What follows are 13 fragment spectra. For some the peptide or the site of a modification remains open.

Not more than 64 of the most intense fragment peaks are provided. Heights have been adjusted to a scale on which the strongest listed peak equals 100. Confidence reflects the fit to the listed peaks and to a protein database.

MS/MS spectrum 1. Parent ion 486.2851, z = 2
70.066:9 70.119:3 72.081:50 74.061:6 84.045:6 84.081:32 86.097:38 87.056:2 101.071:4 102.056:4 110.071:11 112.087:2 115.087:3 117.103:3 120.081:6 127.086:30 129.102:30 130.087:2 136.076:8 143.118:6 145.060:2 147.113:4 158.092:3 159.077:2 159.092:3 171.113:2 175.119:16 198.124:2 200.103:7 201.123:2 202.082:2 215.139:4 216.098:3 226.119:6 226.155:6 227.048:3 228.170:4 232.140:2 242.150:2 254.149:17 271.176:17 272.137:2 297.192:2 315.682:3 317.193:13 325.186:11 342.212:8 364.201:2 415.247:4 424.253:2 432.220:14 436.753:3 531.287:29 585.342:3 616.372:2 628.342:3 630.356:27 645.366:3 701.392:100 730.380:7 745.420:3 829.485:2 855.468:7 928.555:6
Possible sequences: {"VK[Carbamyl]AVVDAAR": "toss-up, 55%", "[Carbamyl]-VKAVVDAAR": "long shot, 30%"}
These differ only in where the modification sits.
Measured neutral mass: 970.556 Da
Peak assignments under the best match: 701.392: y7; 72.081: imm(V); 531.287: y5; 630.356: y6; 254.149: b2-NH3; 271.176: b2; 175.119: y1; 432.220: y4; 317.193: y3; 325.186: b3-NH3; 342.212: b3; 855.468: y8-NH3; 143.118: internal AV-CO; 315.682: y6 2+; 158.092: y1-NH3; 436.753: y8 2+; 171.113: internal AV; 112.087: imm(R-NH3); 424.253: b4-NH3

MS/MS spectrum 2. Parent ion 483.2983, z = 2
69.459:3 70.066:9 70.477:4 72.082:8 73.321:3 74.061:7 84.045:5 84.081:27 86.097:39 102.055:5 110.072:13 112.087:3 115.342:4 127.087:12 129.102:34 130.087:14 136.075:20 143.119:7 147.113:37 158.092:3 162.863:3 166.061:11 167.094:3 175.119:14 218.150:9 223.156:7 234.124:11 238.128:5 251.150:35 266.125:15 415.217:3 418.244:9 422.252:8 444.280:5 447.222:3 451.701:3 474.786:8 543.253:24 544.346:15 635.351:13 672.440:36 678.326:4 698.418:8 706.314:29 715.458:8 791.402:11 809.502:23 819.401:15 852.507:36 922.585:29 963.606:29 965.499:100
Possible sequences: {"LHK[Carbamyl]VVQAK": "very likely, 90%"}
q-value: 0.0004 | Measured neutral mass: 964.582 Da | Order not fixed by the main ion series: V4-Q6
Peak assignments: 86.097: imm(L/I); 147.113: y1; 852.507: y7; 251.150: b2; 129.102: y1-H2O; 84.081: imm(K-NH3); 544.346: y5; 130.087: y1-NH3; 110.072: imm(H); 418.244: y7-NH3 2+; 218.150: y2; 698.418: y6-NH3; 72.082: imm(V); 422.252: b3; 474.786: precursor-NH3 2+; 223.156: a2; 84.045: imm(Q-NH3)

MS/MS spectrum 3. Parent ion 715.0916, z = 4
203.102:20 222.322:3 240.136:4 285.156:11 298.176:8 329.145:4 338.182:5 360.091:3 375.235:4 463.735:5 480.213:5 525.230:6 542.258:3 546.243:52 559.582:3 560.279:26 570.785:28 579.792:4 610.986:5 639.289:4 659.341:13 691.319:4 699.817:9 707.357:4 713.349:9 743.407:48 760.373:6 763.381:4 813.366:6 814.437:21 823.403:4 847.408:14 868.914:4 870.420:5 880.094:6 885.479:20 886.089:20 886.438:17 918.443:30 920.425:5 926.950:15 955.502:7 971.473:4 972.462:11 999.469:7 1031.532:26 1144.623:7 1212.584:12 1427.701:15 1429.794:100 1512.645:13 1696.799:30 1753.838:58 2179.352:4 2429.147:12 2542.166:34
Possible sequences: {"TTLNGEGLQHEDGHSHLLASTIPNC[Carbamidomethyl]R": "very likely, 90%"}
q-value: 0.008 | Measured neutral mass: 2856.337 Da | Order not fixed by the main ion series: N4-L8, H10-H16, P23-R26
Peak assignments: 546.243: y4; 2542.166: y23; 918.443: y8; 1031.532: y9; 203.102: b2; 847.408: y7; 659.341: y5; 972.462: y17 2+; 285.156: internal LNG; 298.176: b3-H2O; 1144.623: y10; 760.373: y6; 338.182: internal SHL; 691.319: y18 3+; 639.289: b12-H2O 2+

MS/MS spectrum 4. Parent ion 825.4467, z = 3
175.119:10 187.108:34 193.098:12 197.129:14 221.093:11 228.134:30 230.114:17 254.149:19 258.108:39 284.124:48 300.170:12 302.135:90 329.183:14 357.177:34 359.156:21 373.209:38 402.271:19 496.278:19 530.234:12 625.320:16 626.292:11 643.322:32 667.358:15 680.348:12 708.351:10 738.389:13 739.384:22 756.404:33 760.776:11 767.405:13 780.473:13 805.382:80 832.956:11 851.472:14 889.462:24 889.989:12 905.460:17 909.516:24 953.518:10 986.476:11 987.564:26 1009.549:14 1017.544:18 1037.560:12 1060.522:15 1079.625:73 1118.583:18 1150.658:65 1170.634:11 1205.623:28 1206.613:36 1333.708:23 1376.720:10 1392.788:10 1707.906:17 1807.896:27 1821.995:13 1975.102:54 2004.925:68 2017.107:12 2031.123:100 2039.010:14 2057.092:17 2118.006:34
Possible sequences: {"VSDVGPVIDAEAK[Carbamyl]AGLEQHIAALK": "toss-up, 40%"}
Measured neutral mass: 2473.318 Da
Peak assignments: 302.135: b3; 1079.625: y10; 1150.658: y11; 284.124: b3-H2O; 187.108: b2; 909.516: y8; 359.156: internal SDVG; 402.271: y4; 496.278: internal PVIDA; 254.149: internal VGP; 1707.906: y16; 2057.092: y20-NH3; 625.320: internal PVIDAE; 780.473: y7; 2017.107: y19; 1037.560: y20 2+; 1392.788: y13

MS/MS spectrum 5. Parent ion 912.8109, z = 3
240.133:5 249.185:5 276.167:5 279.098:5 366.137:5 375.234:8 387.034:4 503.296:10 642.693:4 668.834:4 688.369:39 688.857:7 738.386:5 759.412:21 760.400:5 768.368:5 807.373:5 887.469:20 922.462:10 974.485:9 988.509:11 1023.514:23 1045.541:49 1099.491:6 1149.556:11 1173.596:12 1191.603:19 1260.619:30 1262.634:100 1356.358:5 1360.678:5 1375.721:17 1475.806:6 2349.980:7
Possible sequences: {"LVEHGLASDTPAALVSQGTQAGQQVTR at M+2": "near certain, 99%"}
Measured neutral mass: 2735.411 Da (M+2 peak) | Order not fixed by the main ion series: L1-H4, G5-D9, P11-A12, G22-Q23, T26-R27
Peak assignments: 1262.634: b13; 1045.541: y10; 688.369: y6; 1260.619: y12; 1023.514: b10; 759.412: y7; 887.469: y8; 1191.603: b12; 1375.721: b14; 1173.596: y11; 988.509: y9; 503.296: y4; 922.462: b9; 375.234: y3; 276.167: y2; 240.133: b4 2+

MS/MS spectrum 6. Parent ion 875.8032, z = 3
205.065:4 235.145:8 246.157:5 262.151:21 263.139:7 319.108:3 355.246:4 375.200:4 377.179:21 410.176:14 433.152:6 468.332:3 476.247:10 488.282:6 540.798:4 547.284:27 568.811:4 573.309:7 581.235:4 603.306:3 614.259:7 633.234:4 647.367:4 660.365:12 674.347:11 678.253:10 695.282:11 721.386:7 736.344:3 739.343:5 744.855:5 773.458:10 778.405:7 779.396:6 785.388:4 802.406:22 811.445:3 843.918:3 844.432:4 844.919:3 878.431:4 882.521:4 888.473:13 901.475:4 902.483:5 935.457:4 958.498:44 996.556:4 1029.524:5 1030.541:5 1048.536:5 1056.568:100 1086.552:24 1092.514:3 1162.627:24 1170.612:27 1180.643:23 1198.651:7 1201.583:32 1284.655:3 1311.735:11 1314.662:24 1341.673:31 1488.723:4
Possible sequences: {"RVVINK[Carbamyl]ENTTIIDGAGVQADIEAR": "very likely, 90%"}
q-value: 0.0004 | Measured neutral mass: 2624.388 Da | Order not fixed by the main ion series: R1-V3, N5-E7, A23-R24
Peak assignments: 958.498: y9; 1201.583: y12; 1086.552: y11; 1314.662: y13; 1180.643: b10-H2O; 802.406: y7; 1311.735: b11; 674.347: y6; 1198.651: b10; 488.282: y4; 246.157: y2; 1029.524: y10; 902.483: y8 isotope; 355.246: b3; 901.475: y8; 882.521: b7; 540.798: b9-NH3 2+; 996.556: b8; 375.200: y3; 647.367: b11-H2O 2+; 785.388: y7-NH3; 603.306: y5; 468.332: b4

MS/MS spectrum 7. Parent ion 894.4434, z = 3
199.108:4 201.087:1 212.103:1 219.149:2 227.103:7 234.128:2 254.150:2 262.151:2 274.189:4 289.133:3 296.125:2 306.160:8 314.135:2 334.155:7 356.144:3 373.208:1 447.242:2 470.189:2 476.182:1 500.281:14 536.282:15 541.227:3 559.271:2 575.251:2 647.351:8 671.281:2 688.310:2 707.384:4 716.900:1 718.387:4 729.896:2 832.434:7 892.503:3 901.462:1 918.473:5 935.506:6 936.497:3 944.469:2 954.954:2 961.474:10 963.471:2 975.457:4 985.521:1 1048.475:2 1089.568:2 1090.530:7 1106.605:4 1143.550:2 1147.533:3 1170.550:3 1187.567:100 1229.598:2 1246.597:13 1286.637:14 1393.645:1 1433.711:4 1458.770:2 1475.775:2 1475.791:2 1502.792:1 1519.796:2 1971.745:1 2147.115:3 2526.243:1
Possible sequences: {"ASITGEIVM[Oxidation]DNVFVPEENAFPEVR at M+2": "near certain, 99%"}
Measured neutral mass: 2680.308 Da (M+2 peak) | Order not fixed by the main ion series: A1-T4, G5-E6, I7-V8, D10-N11, P21-E22, V23-R24
Peak assignments: 1187.567: y10; 1286.637: y11; 500.281: y4; 1246.597: b12; 961.474: y8; 647.351: y5; 832.434: y7; 227.103: internal PE; 1090.530: y9; 918.473: b9; 1433.711: y12; 199.108: internal PE-CO; 274.189: y2; 718.387: y6; 356.144: internal PEE; 1170.550: y10-NH3; 541.227: internal PEENA; 1147.533: b11; 254.150: b3-H2O; 470.189: internal PEEN; 559.271: b6; 954.954: y16 2+; 476.182: internal VM[Oxidation]DN; 1393.645: b13; 373.208: b4

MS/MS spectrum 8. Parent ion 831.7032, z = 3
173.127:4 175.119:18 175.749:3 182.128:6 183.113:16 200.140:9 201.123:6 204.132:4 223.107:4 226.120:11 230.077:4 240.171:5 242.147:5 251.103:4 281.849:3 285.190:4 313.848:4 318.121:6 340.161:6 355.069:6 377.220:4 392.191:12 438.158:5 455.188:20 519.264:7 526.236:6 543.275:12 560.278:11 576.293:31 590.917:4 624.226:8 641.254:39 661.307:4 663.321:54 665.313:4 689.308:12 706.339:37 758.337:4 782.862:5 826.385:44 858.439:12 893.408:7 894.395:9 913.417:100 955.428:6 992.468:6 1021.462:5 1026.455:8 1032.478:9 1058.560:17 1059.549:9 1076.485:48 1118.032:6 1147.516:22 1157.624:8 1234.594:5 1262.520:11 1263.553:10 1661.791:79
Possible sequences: {"K[Carbamyl]LEEYPQNDADAYSYSGALC[Carbamidomethyl]R": "very likely, 85%"}
Measured neutral mass: 2492.088 Da | Order not fixed by the main ion series: K1-L2, P6-D11, A18-C20
Peak assignments: 913.417: y8; 663.321: y6; 1076.485: y9; 826.385: y7; 641.254: internal PQNDAD; 706.339: b5; 576.293: y5; 1147.516: y10; 455.188: internal PQND; 175.119: y1; 543.275: b4; 689.308: b5-NH3; 226.120: internal PQ; 894.395: y16 2+; 519.264: y4; 340.161: internal PQN; 318.121: y2-NH3; 242.147: internal GAL; 251.103: internal YS; 285.190: b2; 223.107: internal YS-CO; 230.077: internal ND

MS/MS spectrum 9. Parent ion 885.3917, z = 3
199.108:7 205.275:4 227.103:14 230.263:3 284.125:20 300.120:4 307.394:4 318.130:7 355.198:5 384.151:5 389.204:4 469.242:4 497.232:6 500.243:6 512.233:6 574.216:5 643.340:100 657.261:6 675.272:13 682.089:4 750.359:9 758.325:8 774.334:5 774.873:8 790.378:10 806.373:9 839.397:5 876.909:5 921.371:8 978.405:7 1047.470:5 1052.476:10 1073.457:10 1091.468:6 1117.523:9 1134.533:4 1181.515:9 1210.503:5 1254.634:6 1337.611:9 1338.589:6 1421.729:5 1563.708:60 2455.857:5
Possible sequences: {"TTDVTGNC[Carbamidomethyl]ELPEGVEM[Dioxidation]VM[Oxidation]PGDNIK": "toss-up, 40%"}
Measured neutral mass: 2653.153 Da
Peak assignments: 643.340: y6; 1563.708: y14; 284.125: internal PEG; 227.103: internal PE; 790.378: y7; 1052.476: y9; 1073.457: b10-H2O; 1337.611: y12; 1181.515: y10; 1117.523: y10-CH4SO; 318.130: b3; 199.108: internal PE-CO; 512.233: internal PEGVE; 1091.468: b10; 384.151: internal PGDN; 300.120: b3-H2O

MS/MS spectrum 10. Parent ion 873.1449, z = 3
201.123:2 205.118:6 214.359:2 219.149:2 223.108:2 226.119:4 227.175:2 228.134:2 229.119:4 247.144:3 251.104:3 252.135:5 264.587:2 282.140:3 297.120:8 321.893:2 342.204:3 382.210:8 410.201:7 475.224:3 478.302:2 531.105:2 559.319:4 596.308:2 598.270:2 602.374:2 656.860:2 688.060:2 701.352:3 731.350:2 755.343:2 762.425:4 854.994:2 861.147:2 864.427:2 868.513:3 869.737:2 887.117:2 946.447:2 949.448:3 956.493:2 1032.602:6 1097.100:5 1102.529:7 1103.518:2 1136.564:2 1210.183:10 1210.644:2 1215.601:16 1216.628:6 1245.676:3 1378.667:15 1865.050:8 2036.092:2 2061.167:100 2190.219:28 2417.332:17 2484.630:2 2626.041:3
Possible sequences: {"Q[Deamidated]AGGLEPVEVLLVSPSRPLDEIAAR": "toss-up, 60%"}
Measured neutral mass: 2616.413 Da
Peak assignments: 2061.167: y19; 2190.219: y20; 2417.332: y23; 297.120: b4-H2O; 1865.050: y17; 410.201: b5-H2O; 229.119: internal VE; 559.319: y5; 762.425: y14 2+; 868.513: y16 2+; 342.204: internal EVL; 227.175: internal LL; 228.134: internal GGL; 201.123: internal VE-CO

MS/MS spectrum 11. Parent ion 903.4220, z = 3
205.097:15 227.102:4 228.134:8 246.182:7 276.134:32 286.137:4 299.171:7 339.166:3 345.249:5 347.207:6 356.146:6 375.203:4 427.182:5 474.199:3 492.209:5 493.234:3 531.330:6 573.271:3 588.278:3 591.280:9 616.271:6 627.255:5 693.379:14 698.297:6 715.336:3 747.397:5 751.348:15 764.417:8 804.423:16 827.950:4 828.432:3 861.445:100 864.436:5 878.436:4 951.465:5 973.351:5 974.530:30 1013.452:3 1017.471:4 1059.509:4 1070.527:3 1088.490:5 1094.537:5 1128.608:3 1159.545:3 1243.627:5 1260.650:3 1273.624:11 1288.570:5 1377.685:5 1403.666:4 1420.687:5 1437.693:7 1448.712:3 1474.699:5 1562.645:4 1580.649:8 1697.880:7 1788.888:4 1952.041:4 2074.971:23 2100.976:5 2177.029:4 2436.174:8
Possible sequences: {"GFAVDTPEEAAEAC[Carbamidomethyl]DK[Carbamyl]IGGSEWVVK": "very likely, 90%"}
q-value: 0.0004 | Measured neutral mass: 2707.244 Da | Order not fixed by the main ion series: G1-F2, D5-T6, P7-A11, E12-A13, D15-K16, S20-E21, V24-K25
Peak assignments: 861.445: y8; 276.134: b3; 974.530: y9; 804.423: y7; 205.097: b2; 591.280: b6; 228.134: internal IGG; 246.182: y2; 531.330: y4; 347.207: a4; 356.146: internal PEE; 2100.976: y19-NH3; 345.249: y3; 427.182: internal PEEA; 1243.627: y11-NH3; 747.397: y6; 1420.687: y12; 1088.490: b11; 1288.570: b13; 1474.699: y13-NH3; 375.203: b4; 227.102: internal PE; 1403.666: y12-NH3; 573.271: b6-H2O; 1260.650: y11; 1128.608: y10-NH3

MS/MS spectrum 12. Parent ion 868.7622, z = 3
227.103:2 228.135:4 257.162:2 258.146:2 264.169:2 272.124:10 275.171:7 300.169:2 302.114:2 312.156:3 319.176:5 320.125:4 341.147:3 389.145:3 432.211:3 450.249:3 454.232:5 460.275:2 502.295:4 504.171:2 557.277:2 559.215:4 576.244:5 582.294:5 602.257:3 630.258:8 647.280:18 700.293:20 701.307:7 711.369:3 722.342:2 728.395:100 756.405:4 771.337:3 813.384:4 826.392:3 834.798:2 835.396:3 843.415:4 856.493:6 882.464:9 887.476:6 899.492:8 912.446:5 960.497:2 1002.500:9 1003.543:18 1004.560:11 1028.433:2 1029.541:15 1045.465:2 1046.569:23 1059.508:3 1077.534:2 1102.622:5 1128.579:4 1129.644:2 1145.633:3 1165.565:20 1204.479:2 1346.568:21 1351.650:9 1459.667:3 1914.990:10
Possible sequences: {"AAFGDNAPVDSWDLVFK[Carbamyl]PENIQK": "very likely, 90%"}
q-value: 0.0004 | Measured neutral mass: 2603.265 Da | Order not fixed by the main ion series: A1-N6, P8-V9, D10-S11, W12-D13, P18-E19, N20-I21, Q22-K23
Peak assignments: 728.395: y6; 1046.569: y8; 1346.568: b13; 700.293: internal PVDSWD; 1165.565: b21 2+; 647.280: b7; 1029.541: y8-NH3; 882.464: y7-NH3; 630.258: b7-NH3; 899.492: y7; 275.171: y2; 576.244: b6; 454.232: internal PENI; 319.176: internal FK[Carbamyl]; 502.295: y4; 843.415: b9; 559.215: b6-NH3; 320.125: internal FGD; 228.135: internal NI; 341.147: internal PEN; 450.249: y7 2+; 312.156: internal PVD; 389.145: internal DSW; 711.369: y6-NH3; 1459.667: b14; 1145.633: y9; 227.103: internal PE; 257.162: y2-H2O; 302.114: internal WD; 1028.433: b11-NH3; 258.146: y2-NH3; 504.171: internal DSWD; 1045.465: b11

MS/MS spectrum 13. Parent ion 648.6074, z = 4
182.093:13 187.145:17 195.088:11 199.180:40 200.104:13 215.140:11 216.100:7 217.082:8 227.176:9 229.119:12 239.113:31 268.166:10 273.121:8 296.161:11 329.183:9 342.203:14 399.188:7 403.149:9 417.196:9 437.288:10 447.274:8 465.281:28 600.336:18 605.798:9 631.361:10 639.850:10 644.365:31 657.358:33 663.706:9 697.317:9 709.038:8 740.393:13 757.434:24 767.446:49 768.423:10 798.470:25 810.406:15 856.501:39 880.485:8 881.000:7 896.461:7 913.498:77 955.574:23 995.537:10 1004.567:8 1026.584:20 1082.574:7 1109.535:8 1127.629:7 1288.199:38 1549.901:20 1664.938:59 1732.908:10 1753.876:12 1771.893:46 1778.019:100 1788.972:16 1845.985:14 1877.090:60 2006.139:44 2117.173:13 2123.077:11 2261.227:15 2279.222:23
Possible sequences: {"QAIGSEEVIDVRPADLIKPE[Carbamidomethyl]LNK": "long shot, 30%"}
Measured neutral mass: 2590.400 Da
Peak assignments: 1778.019: y15; 1877.090: y16; 1664.938: y14; 767.446: y6-H2O; 2006.139: y17; 657.358: y5; 2279.222: y20; 1549.901: y13; 2261.227: y20-H2O; 342.203: internal EVI; 2117.173: y18-H2O; 200.104: b2; 182.093: b2-H2O; 296.161: b3-NH3; 768.423: y6-NH3; 697.317: b7-H2O; 403.149: internal GSEE; 329.183: y5 2+; 881.000: y15-NH3 2+

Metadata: Sample origin: Pseudomonas aeruginosa BWHPSA046. Target proteins of the cyclophostin/cyclipostin analog inhibitor probe CyC32yne were captured from a total lysate of Pseudomonas aeruginosa PAO1 by click-chemistry activity-based protein profiling. Probe-treated lysate was compared with a DMSO control lysate by label-free proteomics. Digest: trypsin. Acquired on Q Exactive Plus. Note that fragments of known charge are reported as if singly charged.